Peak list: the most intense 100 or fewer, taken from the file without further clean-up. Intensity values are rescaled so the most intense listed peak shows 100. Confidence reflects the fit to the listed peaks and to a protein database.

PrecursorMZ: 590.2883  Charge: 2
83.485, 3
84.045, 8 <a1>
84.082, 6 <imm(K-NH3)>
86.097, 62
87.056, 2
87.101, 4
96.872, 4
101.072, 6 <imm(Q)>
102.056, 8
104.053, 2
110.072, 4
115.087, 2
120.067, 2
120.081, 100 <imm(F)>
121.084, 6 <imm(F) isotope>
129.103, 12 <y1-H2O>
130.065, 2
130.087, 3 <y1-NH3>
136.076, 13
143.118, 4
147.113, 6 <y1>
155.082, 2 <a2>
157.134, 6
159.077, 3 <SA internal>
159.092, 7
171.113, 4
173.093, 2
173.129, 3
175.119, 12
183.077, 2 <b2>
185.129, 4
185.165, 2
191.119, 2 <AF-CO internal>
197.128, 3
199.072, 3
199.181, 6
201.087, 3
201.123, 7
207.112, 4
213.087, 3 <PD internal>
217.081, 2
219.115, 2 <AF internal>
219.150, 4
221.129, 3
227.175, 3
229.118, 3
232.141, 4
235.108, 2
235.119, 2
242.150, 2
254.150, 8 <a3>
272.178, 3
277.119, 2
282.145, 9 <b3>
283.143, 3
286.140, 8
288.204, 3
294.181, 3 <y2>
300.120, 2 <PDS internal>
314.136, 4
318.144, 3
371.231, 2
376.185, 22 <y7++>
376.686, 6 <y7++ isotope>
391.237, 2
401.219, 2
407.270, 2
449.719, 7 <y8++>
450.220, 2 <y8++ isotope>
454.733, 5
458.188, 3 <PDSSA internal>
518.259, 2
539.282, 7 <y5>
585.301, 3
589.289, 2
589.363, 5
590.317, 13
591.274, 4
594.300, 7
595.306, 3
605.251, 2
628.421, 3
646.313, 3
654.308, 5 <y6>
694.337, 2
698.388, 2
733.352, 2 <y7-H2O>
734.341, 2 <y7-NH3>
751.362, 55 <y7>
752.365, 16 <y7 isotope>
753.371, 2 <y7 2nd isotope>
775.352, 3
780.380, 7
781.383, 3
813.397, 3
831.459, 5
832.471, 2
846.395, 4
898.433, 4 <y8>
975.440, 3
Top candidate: (pyro)-QAVFPDSSAFK
Assignment confidence: 99%
PTMs: cyclisation to pyroglutamate on the N-terminus | Molecular formula: C55H78N12O17 | Cleavages seen: 7 of 10 | Observed mass: 1178.562 Da | Order not fixed by the main ion series: Q1-A2, S7-A9
Probably co-isolated: LGDLWSFQGR (2+, m/z 589.80): b2 171.113, y1 175.119, y2 232.141, b3 286.140, b5 585.301, y5 594.300, y6 780.380

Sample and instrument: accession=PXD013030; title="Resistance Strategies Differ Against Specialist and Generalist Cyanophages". Conditions of this sample: organism: Synechococcus; treatment: cyanophage infection. Proteolytic enzyme: trypsin. Precursors were fragmented using HCD; instrument: Q Exactive.